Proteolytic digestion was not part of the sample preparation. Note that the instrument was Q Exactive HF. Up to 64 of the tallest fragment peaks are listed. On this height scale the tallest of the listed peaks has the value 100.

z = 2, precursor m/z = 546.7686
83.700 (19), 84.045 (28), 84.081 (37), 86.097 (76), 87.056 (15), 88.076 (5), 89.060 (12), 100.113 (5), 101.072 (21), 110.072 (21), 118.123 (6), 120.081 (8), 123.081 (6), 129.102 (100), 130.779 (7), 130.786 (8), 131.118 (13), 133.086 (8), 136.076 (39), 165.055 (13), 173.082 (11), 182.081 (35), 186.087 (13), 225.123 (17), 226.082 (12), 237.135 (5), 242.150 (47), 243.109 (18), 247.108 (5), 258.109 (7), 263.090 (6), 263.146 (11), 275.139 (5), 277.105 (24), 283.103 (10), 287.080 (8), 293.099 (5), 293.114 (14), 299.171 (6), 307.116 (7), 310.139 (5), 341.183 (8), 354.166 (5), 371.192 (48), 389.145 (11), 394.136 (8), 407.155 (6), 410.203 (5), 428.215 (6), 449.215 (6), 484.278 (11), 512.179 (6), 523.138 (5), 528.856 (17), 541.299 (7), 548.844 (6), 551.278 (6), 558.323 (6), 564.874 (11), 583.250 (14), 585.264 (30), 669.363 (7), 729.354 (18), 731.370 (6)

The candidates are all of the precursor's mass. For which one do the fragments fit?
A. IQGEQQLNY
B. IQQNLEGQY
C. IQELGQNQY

Select C (IQELGQNQY).

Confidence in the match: very strong
Peak labels: 182.081 = y1; 310.139 = y2; 242.150 = b2; 371.192 = b3; 484.278 = b4; 541.299 = b5; 669.363 = b6; 293.114 = y2-NH3; 407.155 = y3-NH3; 225.123 = b2-NH3; 354.166 = b3-NH3; 299.171 = int(LGQ); 428.215 = int(QELG); 84.045 = E-H2O immonium; 86.097 = L/I immonium; 87.056 = N immonium; 101.072 = Q immonium; 136.076 = Y immonium